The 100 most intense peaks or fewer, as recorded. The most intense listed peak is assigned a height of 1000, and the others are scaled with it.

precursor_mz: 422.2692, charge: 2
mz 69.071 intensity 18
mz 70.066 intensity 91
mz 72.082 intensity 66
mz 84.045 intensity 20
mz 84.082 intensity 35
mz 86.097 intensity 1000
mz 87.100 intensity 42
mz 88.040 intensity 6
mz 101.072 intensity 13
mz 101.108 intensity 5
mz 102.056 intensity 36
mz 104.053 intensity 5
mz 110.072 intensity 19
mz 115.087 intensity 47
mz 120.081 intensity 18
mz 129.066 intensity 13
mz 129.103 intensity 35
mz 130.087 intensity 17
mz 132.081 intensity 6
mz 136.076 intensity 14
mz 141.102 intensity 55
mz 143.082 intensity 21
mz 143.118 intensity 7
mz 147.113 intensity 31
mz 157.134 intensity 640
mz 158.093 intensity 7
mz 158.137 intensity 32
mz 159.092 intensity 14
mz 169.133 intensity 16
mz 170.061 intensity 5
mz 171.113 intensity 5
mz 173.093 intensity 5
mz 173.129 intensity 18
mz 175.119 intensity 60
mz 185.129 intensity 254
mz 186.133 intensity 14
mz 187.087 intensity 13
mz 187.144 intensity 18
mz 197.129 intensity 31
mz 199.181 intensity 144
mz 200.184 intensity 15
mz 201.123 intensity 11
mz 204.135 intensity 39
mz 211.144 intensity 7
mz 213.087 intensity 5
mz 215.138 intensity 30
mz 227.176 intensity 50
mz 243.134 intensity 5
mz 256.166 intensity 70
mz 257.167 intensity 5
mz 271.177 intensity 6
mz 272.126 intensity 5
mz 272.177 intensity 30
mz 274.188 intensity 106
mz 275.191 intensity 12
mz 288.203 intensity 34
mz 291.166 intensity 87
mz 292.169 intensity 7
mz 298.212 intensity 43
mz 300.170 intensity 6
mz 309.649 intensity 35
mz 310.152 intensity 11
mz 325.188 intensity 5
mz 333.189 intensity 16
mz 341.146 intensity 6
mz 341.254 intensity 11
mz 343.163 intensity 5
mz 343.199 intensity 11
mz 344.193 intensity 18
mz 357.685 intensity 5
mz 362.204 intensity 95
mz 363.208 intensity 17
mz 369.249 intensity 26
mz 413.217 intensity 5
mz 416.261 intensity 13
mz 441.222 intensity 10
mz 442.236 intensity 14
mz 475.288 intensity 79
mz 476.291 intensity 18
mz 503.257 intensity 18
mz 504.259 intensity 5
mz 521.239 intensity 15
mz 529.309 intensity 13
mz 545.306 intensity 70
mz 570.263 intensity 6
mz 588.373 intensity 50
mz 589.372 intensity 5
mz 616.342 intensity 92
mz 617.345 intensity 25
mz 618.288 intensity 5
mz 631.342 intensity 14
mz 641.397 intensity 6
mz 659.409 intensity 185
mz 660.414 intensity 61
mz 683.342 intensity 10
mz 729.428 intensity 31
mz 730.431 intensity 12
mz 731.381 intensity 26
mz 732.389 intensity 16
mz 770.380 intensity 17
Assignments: immonium K-NH3 = 84.082, immonium L/I = 86.097, immonium L/I isotope = 87.100, immonium K = 101.108, y1-H2O+ = 129.103, y1-NH3+ = 130.087, y1+ = 147.113, a2+ = 157.134, a2+ isotope = 158.137, y4-NH3++ = 173.093, b2+ = 185.129, b2+ isotope = 186.133, internal-LI-CO = 199.181, internal-LI-CO isotope = 200.184, y2+ = 204.135, internal-LI = 227.176, b3+ = 256.166, b3+ isotope = 257.167, y3+ = 291.166, y3+ isotope = 292.169, internal-IAL = 298.212, a4+ = 341.254, y4-H2O+ = 344.193, y4+ = 362.204, y4+ isotope = 363.208, b4+ = 369.249, y5+ = 475.288, y5+ isotope = 476.291, y6+ = 588.373, y6+ isotope = 589.372, y7-H2O+ = 641.397, y7+ = 659.409, y7+ isotope = 660.414
Rank 1: AIALIASGK [99%]
Molecular formula: C38H70N10O11; Explained intensity: 69%; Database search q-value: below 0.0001; From protein: Alcohol dehydrogenase GroES domain protein (Pden_2163, A1B411); Observed mass: 842.524 Da

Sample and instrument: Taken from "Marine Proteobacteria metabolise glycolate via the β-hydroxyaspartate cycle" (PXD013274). The material is from Paracoccus denitrificans PD1222. Experimental condition: strain: PD1222; material: cells; time: mid-exponential phase; extract: SDS lysate, tryptic peptides (SP3). enzyme=trypsin. Measurements were performed with Q Exactive as the instrument.